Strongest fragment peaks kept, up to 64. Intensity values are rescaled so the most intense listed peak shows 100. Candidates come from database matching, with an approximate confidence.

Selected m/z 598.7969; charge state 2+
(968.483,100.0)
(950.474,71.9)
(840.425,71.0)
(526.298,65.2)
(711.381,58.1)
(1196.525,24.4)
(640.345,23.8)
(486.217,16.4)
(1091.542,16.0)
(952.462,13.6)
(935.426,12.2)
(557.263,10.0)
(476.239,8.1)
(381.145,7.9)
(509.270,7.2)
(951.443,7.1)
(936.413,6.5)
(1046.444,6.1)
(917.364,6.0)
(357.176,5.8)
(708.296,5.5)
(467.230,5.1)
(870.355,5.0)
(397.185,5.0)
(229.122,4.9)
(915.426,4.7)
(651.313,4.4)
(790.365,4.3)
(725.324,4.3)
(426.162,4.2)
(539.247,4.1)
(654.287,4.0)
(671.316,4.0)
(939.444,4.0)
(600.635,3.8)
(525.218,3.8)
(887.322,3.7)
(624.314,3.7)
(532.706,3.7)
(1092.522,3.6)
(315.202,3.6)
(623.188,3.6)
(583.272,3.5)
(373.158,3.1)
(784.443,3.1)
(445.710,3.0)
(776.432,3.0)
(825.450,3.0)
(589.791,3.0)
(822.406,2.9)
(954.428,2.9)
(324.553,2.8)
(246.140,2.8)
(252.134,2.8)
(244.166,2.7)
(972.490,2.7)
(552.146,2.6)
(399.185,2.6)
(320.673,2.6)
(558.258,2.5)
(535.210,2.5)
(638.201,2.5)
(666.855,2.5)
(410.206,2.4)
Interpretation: DIQEANPNAPK - high, 99%
Modifications: none
Elemental formula: C50H81N15O19
Calculated mass: 1195.5833 Da
Precursor error: -3.4 ppm
Matched intensity: 71%
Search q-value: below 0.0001
From protein: Cell wall-associated hydrolase, NlpC family (SAMN05444388_11332, A0A1M5U7H4)
Taxon: Flavobacterium johnsoniae
Precursor neutral mass: 1195.579 Da
Explained peaks: b2 at 229.12; y2 at 244.17; y3 at 315.20; y6++ at 320.67; b3 at 357.18; internal ANPN at 397.19; y9-NH3++ at 476.24; b4 at 486.22; y5-NH3 at 509.27; y5 at 526.30; b5-H2O at 539.25; b5 at 557.26; precursor-H2O++ at 589.79; y6 at 640.35; y7 at 711.38; y8-H2O at 822.41; y8 at 840.43; b9-H2O at 935.43; b9-NH3 at 936.41; y9-H2O at 950.47; y9-NH3 at 951.44; y9 at 968.48

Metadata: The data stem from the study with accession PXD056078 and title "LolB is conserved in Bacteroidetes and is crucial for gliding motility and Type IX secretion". The biological material was derived from Flavobacterium johnsoniae. The enzyme used for digestion was trypsin. Data were collected on timsTOF Pro.